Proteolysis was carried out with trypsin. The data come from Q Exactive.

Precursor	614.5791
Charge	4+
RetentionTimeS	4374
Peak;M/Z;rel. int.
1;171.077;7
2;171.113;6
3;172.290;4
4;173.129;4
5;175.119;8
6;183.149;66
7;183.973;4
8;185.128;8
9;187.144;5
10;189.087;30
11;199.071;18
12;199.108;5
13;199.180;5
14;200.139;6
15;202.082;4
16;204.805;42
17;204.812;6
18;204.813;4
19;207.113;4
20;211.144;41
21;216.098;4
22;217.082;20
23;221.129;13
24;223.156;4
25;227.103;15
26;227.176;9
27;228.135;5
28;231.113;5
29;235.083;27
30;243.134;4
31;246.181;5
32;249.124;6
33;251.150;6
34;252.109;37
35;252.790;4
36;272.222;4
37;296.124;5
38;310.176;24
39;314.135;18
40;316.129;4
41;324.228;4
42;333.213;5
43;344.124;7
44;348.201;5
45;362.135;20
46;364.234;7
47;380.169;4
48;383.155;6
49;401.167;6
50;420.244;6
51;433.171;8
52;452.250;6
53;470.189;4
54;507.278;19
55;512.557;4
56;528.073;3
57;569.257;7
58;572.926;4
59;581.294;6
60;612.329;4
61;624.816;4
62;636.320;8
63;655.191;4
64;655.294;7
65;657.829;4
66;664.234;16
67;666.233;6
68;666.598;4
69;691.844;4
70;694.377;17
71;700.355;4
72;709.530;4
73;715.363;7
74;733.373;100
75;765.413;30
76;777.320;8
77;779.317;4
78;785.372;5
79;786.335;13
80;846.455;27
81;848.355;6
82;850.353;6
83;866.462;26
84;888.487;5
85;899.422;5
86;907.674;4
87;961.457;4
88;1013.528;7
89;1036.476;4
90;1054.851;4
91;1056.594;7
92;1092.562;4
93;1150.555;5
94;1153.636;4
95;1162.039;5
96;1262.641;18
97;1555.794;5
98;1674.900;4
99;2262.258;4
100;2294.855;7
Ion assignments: 246.181 y(2) +VK; 333.213 y(3) +S; 420.244 y(4) +S; 507.278 y(5) +S; 636.320 y(6) +E; 733.373 y(7) +P; 846.455 y(8) +I; 1056.594 y(10) +PI; 252.109 b(2) +NH; 380.169 b(3) +Q; 655.294 b(5) +FQ; 786.335 b(6) +M; 899.422 b(7) +I; 1036.476 b(8) +H; 1262.641 b(10) +LL; 700.355 b(11)²⁺ +H; 715.363 y(7)-H2O; 235.083 b(2)-NH3; 691.844 b(11)-NH3²⁺; 296.124 int PES-H2O; 314.135 int PES; 324.228 int PII; 348.201 int LHP; 364.234 int IHL; 401.167 int PESS
Candidate: NHQFQMIHLLHPIIPESSSVK (0.99)
Modifications: none
Monoisotopic mass: 2454.2842 Da
Explained intensity: 34%
Backbone bonds with an ion: 15 of 20
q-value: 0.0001
Precursor neutral mass: 2454.287 Da
Order not fixed by the main ion series: N1-H2, F4-Q5, P12-I13, V20-K21
Likely interfering peptide: DTFTALEAAYK/2 at m/z 615.31, with 217.082 b(2); 310.176 y(2); 452.250 y(4); 581.294 y(5); 694.377 y(6); 765.413 y(7); 866.462 y(8); 1013.528 y(9)